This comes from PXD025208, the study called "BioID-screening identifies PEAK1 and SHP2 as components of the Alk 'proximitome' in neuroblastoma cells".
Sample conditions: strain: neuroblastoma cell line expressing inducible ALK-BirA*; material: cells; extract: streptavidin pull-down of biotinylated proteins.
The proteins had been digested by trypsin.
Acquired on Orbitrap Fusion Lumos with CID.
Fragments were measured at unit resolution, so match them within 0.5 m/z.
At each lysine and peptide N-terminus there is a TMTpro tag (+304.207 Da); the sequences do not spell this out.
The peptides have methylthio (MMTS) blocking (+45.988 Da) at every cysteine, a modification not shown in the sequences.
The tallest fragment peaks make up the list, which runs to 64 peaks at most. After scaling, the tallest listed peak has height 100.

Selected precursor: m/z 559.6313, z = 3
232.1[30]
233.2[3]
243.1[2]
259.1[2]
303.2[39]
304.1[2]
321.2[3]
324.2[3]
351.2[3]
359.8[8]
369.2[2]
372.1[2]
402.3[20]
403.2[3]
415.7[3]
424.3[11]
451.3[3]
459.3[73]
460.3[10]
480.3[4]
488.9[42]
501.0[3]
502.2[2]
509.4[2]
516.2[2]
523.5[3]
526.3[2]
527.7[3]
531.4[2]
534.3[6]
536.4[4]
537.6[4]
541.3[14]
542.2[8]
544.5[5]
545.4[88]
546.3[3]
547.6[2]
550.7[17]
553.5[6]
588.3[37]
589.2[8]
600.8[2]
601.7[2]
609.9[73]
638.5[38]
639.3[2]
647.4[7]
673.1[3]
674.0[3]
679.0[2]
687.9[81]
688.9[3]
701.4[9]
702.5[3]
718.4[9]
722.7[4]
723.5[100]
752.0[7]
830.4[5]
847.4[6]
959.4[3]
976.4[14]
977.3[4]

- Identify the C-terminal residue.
  Arginine [R].

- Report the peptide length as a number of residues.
  The peptide is 13 residues long.

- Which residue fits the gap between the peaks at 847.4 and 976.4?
  Between the peaks lies a gap of 129.0, matching glutamate (E), for which the residue mass is 129.0.

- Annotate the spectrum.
  - y2, 232.1
- y3, 303.2
- y7^2+, 351.2
- b4^2+, 359.8
- y4, 402.3
- y4 isotope, 403.2
- y8^2+, 415.7
- b5^2+, 424.3
- y5, 459.3
- y5 isotope, 460.3
- b6^2+, 488.9
- b2, 534.3
- b7^2+, 545.4
- y6, 588.3
- y6 isotope, 589.2
- b8^2+, 609.9
- b9^2+, 638.5
- b3, 647.4
- b10^2+, 687.9
- y7, 701.4
- y7 isotope, 702.5
- b4, 718.4
- b11^2+, 723.5
- b12^2+, 752.0
- b5, 847.4
- y9, 959.4
- b6, 976.4
- b6 isotope, 977.3

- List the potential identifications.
  * DNLAEELEGVAGR 99%

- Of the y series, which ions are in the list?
  y2, y3, y4, y5, y6, y7, y8 and y9.

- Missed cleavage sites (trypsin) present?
  Zero.